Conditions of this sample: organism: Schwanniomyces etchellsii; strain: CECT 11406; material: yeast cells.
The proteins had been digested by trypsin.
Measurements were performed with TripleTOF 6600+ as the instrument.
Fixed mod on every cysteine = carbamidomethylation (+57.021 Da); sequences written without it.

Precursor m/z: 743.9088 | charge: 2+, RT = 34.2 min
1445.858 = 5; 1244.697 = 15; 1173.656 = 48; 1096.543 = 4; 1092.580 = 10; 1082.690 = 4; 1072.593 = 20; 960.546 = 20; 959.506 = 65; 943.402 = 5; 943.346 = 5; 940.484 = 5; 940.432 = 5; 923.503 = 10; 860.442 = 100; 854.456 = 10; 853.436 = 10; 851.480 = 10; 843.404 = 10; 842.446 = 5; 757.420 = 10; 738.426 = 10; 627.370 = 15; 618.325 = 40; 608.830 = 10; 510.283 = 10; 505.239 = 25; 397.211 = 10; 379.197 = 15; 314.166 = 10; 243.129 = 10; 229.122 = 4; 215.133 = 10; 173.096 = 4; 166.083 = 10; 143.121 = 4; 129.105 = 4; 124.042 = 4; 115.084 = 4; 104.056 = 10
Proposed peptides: {"ELATIVEIIDQSR": 0.99}
Molecular formula: C64H111N17O23
Calculated mass: 1485.8039 Da
Error: -0.6 ppm
Matched intensity: 67%
Cleavages seen: 7 of 12
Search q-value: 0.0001
Neutral mass: 1485.803 Da
Annotation: b2 at 243.129; b3 at 314.166; b4-H2O at 397.211; y4 at 505.239; b5-H2O at 510.283; y5 at 618.325; b6 at 627.370; y7-H2O at 842.446; y7-NH3 at 843.404; b8-H2O at 851.480; y7 at 860.442; y8 at 959.506; y9 at 1072.593; y10 at 1173.656; y11 at 1244.697